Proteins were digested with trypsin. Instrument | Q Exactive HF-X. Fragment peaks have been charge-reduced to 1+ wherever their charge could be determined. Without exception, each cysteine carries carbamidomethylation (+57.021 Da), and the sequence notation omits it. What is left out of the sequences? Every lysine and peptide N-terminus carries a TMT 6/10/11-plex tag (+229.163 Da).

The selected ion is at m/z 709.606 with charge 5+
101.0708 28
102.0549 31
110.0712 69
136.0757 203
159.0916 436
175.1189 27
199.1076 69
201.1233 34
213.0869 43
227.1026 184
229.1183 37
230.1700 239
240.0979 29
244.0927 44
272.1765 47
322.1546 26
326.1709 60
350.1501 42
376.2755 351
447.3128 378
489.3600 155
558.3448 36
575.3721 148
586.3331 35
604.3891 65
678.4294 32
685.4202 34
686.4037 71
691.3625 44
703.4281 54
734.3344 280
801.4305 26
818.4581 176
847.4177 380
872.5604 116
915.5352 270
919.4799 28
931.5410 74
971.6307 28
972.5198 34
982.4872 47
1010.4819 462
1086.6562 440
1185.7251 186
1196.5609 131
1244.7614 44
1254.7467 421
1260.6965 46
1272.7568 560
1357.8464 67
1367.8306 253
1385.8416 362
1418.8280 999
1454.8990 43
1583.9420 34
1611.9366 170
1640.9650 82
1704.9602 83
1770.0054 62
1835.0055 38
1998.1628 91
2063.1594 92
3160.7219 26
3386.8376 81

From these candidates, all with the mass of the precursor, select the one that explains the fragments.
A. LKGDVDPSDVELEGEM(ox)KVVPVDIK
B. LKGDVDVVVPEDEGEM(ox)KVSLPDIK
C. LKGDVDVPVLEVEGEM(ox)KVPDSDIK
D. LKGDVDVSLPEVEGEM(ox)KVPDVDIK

D, i.e. LKGDVDVSLPEVEGEM(ox)KVPDVDIK. Matched b and y ions by option: 6 for A, 7 for B, 8 for C and 12 for D.

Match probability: 0.99
Marked peaks:
  376.2755 y1 +K
  489.3600 y2 +I
  604.3891 y3 +D
  915.5352 y6 +PDV
  1704.9602 y11
  872.5604 b4
  971.6307 b5 +V
  1086.6562 b6 +D
  1185.7251 b7 +V
  1272.7568 b8 +S
  1385.8416 b9 +L
  1611.9366 b11 +PE
  1454.8990 y9-CH4SO
  1640.9650 y11-CH4SO
  1770.0054 y12-CH4SO
  1254.7467 b8-H2O
  1367.8306 b9-H2O
  1244.7614 a8
  1357.8464 a9
  1583.9420 a11
  326.1709 internal PEV
  691.3625 internal GEM(ox)K
  102.0549 Imm-E
  230.1700 intact tag